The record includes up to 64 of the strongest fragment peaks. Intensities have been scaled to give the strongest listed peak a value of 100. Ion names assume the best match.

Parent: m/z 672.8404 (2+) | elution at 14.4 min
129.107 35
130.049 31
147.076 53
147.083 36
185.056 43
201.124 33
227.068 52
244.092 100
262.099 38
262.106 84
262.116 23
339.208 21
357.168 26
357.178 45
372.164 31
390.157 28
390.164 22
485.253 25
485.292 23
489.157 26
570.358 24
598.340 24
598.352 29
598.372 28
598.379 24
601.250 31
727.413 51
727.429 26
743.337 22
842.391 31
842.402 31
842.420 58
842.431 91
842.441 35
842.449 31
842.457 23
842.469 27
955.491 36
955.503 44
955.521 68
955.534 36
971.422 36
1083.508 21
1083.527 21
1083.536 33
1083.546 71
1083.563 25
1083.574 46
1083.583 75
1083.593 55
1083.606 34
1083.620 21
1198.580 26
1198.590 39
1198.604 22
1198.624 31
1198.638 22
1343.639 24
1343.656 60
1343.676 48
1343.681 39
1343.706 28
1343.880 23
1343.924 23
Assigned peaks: [(147.076, "y1 +Q"), (262.106, "y2 +D"), (390.164, "y3 +Q"), (598.352, "b5"), (842.420, "b7 +ED"), (955.503, "b8 +L"), (1083.563, "b9 +Q"), (1198.590, "b10 +D"), (130.049, "y1-NH3"), (244.092, "y2-H2O"), (601.250, "y5-NH3"), (842.391, "y7-H2O"), (971.422, "y8-NH3"), (570.358, "a5"), (357.178, "internal IDQ")]
Assignment: KIDQIEDLQDQ
Match confidence: very strong
Modified residues: none
Molecular formula: C56H93N15O23
Monoisotopic mass: 1343.6569 Da
Bonds covered: 5 of 10
Protein: Charged multivesicular body protein 5 (CHMP5, Q9NZZ3)
Protein positions: 124-134
Measured neutral mass: 1343.666 Da
Stretches of unproven order: K1-I5, E6-D7

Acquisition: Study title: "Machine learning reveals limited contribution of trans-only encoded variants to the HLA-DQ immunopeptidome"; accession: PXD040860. The origin of the sample is Homo sapiens. Sample details: run type: fraction series; strain: IHW09063; material: HLA-homozygous B lymphoblastoid cells; medium: RPMI with 15% fetal bovine serum and sodium pyruvate; extract: HLA-DQ-bound peptides (SPVL3 antibody affinity eluate); fraction: RP-HPLC fraction 19. The workflow contained no protease digestion step. The experiment used TripleTOF 5600 as its mass spectrometer.